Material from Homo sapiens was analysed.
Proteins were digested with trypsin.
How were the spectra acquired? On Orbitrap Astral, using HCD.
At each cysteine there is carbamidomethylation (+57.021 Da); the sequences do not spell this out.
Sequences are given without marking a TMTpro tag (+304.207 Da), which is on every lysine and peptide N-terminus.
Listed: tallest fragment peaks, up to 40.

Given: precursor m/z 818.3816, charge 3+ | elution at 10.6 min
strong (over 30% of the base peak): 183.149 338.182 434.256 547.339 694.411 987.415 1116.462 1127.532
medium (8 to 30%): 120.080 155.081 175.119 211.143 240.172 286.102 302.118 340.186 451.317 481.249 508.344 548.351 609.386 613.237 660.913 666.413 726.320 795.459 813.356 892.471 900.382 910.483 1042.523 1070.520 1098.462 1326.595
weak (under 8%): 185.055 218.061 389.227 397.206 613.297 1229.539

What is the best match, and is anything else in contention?
ELFTDCGPLESSSLCDYR
Confidence: almost certain

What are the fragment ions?
imm. F (120.080) | internal GP (155.081) | y1 (175.119) | internal PL-28 (183.149) | internal PL (211.143) | internal CG (218.061) | y2 (338.182) | internal PLE (340.186) | internal GPLE (397.206) | b1 (434.256) | b2 (547.339) | y4 (613.237) | a3 (666.413) | b3 (694.411) | y5 (726.320) | b4 (795.459) | y6 (813.356) | b5-18 (892.471) | y7 (900.382) | b5 (910.483) | y8 (987.415) | a6 (1042.523) | b6 (1070.520) | y9-18 (1098.462) | y9 (1116.462) | b7 (1127.532) | y10 (1229.539) | y11 (1326.595)

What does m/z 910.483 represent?
The ion observed at m/z 910.483 is b5. It represents the first 5 residues (ELFTD), charge 1+.

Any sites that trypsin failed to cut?
There are none.